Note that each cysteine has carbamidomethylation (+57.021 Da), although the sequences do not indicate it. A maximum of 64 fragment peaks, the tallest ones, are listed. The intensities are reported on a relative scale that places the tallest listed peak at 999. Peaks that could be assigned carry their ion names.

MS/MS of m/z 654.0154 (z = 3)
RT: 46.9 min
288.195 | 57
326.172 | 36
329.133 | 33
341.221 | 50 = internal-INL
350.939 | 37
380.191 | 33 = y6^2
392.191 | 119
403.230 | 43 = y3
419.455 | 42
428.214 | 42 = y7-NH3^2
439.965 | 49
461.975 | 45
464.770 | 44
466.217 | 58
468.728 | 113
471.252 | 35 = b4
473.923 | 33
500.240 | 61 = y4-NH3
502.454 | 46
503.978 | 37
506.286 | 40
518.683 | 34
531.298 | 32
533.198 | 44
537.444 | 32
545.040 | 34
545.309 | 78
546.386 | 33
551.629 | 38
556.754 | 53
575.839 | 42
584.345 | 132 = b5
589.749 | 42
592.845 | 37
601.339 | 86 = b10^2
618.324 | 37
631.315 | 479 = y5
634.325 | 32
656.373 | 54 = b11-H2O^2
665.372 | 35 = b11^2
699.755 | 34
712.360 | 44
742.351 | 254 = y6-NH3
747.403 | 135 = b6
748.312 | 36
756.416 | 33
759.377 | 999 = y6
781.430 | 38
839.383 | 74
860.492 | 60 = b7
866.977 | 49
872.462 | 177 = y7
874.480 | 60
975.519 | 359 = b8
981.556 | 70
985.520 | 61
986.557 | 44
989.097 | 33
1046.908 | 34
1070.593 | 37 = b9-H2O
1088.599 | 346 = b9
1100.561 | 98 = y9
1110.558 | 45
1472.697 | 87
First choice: DKINLYIDLIQNNDIR
Chance of being right: 0.90
Other possibilities: none
Modifications: none | Calculated monoisotopic mass: 1959.0425 Da | Mass error: -9.3 ppm | From protein: Acetyl-coenzyme A carboxylase carboxyl transferase subunit beta (accD, A5FJY2) | Location: 269-284 | Measured neutral mass: 1959.024 Da | Order not shown by the fragments: D1-N4, D14-R16

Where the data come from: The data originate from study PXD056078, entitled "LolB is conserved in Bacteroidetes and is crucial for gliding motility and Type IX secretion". Species: Flavobacterium johnsoniae. Enzyme used for proteolysis: trypsin. The mass spectrometer was timsTOF Pro.